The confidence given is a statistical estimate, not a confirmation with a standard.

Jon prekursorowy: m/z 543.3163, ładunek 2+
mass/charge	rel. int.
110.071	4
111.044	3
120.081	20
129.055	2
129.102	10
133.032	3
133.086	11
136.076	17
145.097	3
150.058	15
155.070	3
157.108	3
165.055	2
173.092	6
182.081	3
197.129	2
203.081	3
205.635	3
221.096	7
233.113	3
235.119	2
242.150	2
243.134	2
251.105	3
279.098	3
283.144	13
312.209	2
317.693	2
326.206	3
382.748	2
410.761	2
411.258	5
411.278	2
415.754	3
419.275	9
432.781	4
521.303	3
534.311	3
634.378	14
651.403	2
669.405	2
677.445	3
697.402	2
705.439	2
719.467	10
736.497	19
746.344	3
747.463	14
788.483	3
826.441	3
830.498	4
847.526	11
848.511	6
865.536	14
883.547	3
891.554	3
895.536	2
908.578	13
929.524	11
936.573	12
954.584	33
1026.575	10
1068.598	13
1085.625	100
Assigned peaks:
- y1 +M, 150.058
- y2 +A, 221.096
- y9, 929.524
- b6, 651.403
- b6^2, 326.206
- b7^2 +I, 382.748
- b8 +T, 865.536
- b9 +A, 936.573
- b6-NH3, 634.378
- b6-NH3^2, 317.693
- b7-NH3, 747.463
- b8-H2O, 847.526
- b8-NH3, 848.511
- a9, 908.578
- precursor-H2O^2, 534.311
- precursor, 1085.625
- int. IAG, 242.150
Candidates, best first:
* RPRIAGITAM - near certain, 99%
Mods: none
Chemical formula: C46H84N16O12S
Theoretical neutral mass: 1084.6175 Da
Error: +0.5 ppm
Backbone bonds with an ion: 5 of 9
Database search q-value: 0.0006
Protein: Conserved oligomeric Golgi complex subunit 2 (COG2, Q14746)
Residues: 197-206
Neutral mass: 1084.618 Da
Order not fixed by the main ion series: P2-G6

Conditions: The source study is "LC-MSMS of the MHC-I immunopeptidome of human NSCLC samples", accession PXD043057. The sample under study is from Homo sapiens. Sample details: material: lung tumor tissue; clinical group: non-small cell lung carcinoma; extract: MHC class I immunoprecipitation (W6/32), eluted peptides. The spectra come from peptides that were not subjected to protease digestion. The instrument was orbitrap.